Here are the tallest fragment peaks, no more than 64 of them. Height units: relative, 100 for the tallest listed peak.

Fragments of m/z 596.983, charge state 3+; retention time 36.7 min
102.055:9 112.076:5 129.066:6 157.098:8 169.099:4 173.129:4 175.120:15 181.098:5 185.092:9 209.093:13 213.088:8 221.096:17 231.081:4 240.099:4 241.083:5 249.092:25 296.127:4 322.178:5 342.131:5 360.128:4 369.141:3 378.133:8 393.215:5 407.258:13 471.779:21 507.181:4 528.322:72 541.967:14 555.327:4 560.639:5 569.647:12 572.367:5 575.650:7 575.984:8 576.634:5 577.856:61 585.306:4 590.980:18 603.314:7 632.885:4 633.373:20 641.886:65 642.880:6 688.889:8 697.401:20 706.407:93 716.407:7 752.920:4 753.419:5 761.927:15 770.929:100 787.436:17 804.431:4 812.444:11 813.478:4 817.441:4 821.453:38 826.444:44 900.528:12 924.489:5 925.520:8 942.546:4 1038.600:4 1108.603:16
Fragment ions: none made
Peptide matches: unassigned
Neutral mass: 1787.927 Da

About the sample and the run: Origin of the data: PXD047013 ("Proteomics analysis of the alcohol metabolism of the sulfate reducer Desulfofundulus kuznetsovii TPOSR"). The sample material stems from Desulfofundulus sp. TPOSR. Cell pellets sonicated in Tris-HCl, reduced (DTT), denatured (urea), alkylated (acrylamide), protein aggregation capture on magnetic beads, trypsin digestion, C8 cleanup; nanoLC C18 50 min gradient, Orbitrap Exploris 480 MS/MS, label-free quantification. Sample details: strain: TPOSR (DSM 110707); genome: GCF_011393055.1; material: cells; treatment: lactate (20 mM) as electron donor; time: mid-exponential phase. Digestion: trypsin. The instrument was Orbitrap Exploris 480, and the fragmentation method was HCD.